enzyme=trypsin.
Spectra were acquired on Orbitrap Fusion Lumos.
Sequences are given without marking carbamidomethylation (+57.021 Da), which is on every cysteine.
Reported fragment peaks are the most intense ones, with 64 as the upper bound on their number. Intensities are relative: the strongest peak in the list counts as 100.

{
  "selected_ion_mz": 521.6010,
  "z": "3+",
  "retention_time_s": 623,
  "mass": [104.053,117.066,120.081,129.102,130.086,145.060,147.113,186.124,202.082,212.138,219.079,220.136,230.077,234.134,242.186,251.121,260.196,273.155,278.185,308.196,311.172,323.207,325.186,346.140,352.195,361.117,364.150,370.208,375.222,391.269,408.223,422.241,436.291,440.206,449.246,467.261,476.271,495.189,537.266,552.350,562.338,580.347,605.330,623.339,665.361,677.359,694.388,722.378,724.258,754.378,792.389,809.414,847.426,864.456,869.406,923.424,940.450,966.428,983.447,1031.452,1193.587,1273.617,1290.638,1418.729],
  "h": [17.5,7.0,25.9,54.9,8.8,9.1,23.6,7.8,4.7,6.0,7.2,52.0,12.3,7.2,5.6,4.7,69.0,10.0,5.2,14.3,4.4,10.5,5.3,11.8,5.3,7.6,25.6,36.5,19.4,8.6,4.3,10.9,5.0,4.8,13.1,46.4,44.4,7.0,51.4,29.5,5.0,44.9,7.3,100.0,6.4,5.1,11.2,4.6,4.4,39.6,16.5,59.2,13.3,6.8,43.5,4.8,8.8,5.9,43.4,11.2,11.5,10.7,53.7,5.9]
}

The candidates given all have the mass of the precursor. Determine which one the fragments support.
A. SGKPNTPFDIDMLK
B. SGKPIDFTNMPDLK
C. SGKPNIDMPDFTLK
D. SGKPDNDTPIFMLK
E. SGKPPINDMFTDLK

E (SGKPPINDMFTDLK). Matched b and y ions per candidate: 8 for A, 9 for B, 10 for C, 8 for D and 20 for E.

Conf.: 99%
Peak annotations:
104.053 → immonium M
117.066 → a2
120.081 → immonium F
129.102 → y1-H2O
130.086 → y1-NH3
145.060 → b2
147.113 → y1
186.124 → GK internal
202.082 → ND-CO internal
230.077 → ND internal
234.134 → b5²⁺
242.186 → y2-H2O
260.196 → y2
273.155 → b3
308.196 → PPI internal
323.207 → KPP internal
325.186 → PIN internal
346.140 → FTD-H2O internal
352.195 → b4-H2O
361.117 → NDM internal
364.150 → FTD internal
370.208 → b4
375.222 → y3
422.241 → PPIN internal
436.291 → KPPI internal
449.246 → b5-H2O
467.261 → b5
476.271 → y4
495.189 → DMFT internal
537.266 → PPIND internal
552.350 → a6
562.338 → b6-H2O
580.347 → b6
605.330 → y5-H2O
623.339 → y5
677.359 → b7-NH3
694.388 → b7
754.378 → y6
792.389 → b8-NH3
809.414 → b8
869.406 → y7
923.424 → b9-NH3
940.450 → b9
966.428 → y8-NH3
983.447 → y8
1193.587 → y10
1273.617 → y11-NH3
1290.638 → y11
1418.729 → y12